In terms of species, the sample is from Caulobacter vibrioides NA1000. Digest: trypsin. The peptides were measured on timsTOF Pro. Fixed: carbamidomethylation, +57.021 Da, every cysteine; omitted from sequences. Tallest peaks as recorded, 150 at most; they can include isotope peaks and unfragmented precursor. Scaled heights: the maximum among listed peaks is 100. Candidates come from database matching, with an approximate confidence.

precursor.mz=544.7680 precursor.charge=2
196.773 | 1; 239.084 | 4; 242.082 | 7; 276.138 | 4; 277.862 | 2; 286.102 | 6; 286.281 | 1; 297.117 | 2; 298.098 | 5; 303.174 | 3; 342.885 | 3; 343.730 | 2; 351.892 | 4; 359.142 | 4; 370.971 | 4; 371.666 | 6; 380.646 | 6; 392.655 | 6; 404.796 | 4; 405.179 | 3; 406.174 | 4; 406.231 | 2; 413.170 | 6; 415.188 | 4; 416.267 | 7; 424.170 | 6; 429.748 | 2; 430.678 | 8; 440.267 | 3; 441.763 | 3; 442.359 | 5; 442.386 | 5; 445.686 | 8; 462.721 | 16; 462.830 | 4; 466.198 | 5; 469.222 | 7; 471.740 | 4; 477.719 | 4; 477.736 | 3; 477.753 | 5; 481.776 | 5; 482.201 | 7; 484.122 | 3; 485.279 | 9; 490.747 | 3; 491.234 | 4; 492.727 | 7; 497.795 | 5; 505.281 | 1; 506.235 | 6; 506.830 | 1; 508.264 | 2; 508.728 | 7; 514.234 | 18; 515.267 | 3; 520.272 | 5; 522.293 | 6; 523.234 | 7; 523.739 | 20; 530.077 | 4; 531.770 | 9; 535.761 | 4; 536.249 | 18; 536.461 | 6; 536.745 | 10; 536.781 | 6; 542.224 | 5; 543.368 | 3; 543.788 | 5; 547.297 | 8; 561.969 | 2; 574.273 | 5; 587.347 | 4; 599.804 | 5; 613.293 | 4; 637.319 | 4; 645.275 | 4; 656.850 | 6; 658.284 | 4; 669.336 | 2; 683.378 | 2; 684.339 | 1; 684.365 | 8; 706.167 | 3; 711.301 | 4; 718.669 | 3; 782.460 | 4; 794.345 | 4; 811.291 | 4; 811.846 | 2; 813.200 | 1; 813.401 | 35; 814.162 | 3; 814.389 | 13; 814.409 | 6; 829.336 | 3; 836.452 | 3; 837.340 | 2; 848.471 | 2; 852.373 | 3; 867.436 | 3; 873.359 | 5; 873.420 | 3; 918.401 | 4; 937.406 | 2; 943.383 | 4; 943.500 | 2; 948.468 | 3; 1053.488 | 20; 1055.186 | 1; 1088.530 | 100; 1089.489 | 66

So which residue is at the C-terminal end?
The residue is arginine (R).

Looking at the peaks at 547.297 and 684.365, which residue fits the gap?
The gap is 137.068, which matches histidine (H), residue mass 137.059.

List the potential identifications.
FQEHMIQR, 95%

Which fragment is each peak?
303.174 y2; 416.267 y3; 547.297 y4; 684.365 y5; 813.401 y6; 276.138 b2; 405.179 b3; 462.721 y7-NH3^2; 535.761 parent-H2O^2; 536.249 parent-NH3^2; 1088.530 parent; 536.745 parent-NH3^2 isotope; 814.409 y6 isotope

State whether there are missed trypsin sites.
Count: 0.

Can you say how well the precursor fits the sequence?
Computed m/z 544.7689, giving -1.7 ppm error.